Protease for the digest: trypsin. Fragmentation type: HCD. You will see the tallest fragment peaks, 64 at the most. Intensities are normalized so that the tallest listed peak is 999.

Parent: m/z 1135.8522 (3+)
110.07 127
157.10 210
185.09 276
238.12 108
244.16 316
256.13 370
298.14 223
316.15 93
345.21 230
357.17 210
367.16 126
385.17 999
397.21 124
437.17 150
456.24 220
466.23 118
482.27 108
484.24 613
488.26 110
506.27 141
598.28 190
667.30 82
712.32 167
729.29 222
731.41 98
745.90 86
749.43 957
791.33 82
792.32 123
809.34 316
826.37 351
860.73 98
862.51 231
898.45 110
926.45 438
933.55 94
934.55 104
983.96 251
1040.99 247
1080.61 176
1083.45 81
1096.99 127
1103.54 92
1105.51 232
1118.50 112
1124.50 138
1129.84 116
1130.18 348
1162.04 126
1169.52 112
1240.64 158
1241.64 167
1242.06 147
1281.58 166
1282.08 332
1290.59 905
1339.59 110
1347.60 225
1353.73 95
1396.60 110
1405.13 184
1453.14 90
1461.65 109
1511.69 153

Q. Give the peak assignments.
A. 110.07: imm(H), 157.10: a(2), 185.09: b(2), 238.12: b(3)-H2O, 244.16: y(2), 256.13: b(3), 298.14: PAE internal, 345.21: y(3), 357.17: a(4), 367.16: b(4)-H2O, 385.17: b(4), 397.21: PAEV internal, 456.24: a(5), 466.23: b(5)-H2O, 482.27: y(4), 484.24: b(5), 506.27: PGLHT internal, 598.28: b(6), 712.32: b(7), 729.29: PC(cam)LENN(deam) internal, 731.41: y(7)-H2O, 745.90: y(13)(2+), 749.43: y(7), 809.34: b(8)-NH3, 826.37: b(8), 862.51: y(8), 926.45: y(17)(2+), 933.55: y(9), 934.55: y(9) M+1, 983.96: y(18)(2+), 1040.99: y(19)(2+), 1080.61: y(10), 1083.45: b(10), 1096.99: y(20)-NH3(2+), 1105.51: y(20)(2+), 1129.84: parent-H2O(3+), 1130.18: parent-NH3(3+), 1162.04: y(21)(2+), 1240.64: y(11), 1241.64: y(11) M+1, 1242.06: y(22)(2+), 1281.58: y(23)-H2O(2+), 1282.08: y(23)-NH3(2+), 1290.59: y(23)(2+), 1347.60: y(24)(2+), 1353.73: y(12), 1453.14: y(26)-NH3(2+), 1461.65: y(26)(2+)

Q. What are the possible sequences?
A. SPAEVNNNPC(cam)LENN(deam)GGC(cam)SHLC(cam)FALPGLHTPK
Match confidence: firm, 98%

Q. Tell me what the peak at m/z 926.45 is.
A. The peak at m/z 926.45 is assigned to y(17)(2+), which represents the last 17 residues (GGCSHLCFALPGLHTPK), charge 2+.